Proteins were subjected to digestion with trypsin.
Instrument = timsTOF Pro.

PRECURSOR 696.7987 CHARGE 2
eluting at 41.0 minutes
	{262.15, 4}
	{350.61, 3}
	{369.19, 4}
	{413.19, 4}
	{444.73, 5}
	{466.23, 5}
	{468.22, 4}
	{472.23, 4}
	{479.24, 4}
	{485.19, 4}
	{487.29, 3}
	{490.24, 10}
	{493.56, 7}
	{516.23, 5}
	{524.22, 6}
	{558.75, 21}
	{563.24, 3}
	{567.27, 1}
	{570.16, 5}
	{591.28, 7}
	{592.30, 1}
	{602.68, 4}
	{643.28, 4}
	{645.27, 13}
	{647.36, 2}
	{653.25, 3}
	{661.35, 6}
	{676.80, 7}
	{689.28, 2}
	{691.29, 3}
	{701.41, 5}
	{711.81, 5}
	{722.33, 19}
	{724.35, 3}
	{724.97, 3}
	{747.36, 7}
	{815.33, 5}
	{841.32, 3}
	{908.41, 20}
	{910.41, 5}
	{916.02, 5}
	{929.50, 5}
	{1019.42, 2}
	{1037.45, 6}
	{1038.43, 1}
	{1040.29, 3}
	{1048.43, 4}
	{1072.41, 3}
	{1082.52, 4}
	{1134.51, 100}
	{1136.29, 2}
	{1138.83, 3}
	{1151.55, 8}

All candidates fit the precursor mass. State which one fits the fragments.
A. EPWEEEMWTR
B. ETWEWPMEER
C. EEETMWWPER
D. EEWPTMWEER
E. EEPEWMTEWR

Best fit: E
Matched b and y fragment ions: 2 for A, 0 for B, 1 for C, 2 for D and 7 for E.

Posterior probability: 99%
Peaks accounted for:
ion	m/z
int PEW	413.19
y3-H2O	472.23
b4	485.19
y3	490.24
y8-H2O++	558.75
y4	591.28
int PEWMT	645.27
b5-H2O	653.25
y5	722.33
y6	908.41
y7-H2O	1019.42
y7	1037.45
y8	1134.51